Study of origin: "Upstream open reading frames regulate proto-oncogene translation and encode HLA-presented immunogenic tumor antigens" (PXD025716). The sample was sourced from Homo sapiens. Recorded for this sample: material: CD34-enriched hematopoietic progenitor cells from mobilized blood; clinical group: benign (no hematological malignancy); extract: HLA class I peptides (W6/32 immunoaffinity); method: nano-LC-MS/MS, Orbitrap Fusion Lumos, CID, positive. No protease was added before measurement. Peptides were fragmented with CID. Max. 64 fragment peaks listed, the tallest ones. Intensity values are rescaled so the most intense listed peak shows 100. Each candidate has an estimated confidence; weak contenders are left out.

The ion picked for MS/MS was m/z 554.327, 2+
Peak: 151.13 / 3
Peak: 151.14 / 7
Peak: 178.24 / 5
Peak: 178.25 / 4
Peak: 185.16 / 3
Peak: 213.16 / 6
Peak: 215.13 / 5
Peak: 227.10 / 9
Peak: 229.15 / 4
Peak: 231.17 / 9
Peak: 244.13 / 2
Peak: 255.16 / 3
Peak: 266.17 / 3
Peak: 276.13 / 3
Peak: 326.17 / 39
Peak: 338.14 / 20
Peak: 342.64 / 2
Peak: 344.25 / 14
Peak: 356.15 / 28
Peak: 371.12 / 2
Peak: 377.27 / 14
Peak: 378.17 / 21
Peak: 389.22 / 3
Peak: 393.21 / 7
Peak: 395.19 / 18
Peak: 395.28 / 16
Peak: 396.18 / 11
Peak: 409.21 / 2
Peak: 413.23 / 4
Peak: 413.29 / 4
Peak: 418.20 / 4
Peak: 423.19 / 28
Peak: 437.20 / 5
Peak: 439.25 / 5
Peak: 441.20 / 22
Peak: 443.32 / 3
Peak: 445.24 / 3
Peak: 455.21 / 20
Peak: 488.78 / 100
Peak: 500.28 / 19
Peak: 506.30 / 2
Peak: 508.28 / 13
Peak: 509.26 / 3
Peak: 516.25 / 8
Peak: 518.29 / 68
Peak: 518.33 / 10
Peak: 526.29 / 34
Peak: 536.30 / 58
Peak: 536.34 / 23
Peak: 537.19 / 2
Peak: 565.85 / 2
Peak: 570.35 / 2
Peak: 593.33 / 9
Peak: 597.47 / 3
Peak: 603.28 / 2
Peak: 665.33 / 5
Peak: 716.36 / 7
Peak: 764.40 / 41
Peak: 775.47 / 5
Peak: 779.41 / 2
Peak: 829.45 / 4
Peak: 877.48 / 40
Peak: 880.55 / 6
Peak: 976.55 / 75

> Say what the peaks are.
231.17 y2 | 344.25 y3 | 443.32 y4 | 665.33 b5 | 764.40 b6 | 877.48 b7 | 976.55 b8 | 213.16 y2-H2O | 389.22 LFQ internal

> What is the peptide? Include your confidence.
{"FLFQEVLVI": "98%"}

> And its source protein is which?
Rho guanine nucleotide exchange factor 3 (ARHGEF3, Q9NR81), residues 352 to 360.

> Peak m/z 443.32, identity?
m/z 443.32 represents y4, namely the last 4 residues (VLVI), charge 1+.

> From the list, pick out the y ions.
y2, y3 and y4.

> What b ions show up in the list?
b5, b6, b7 and b8.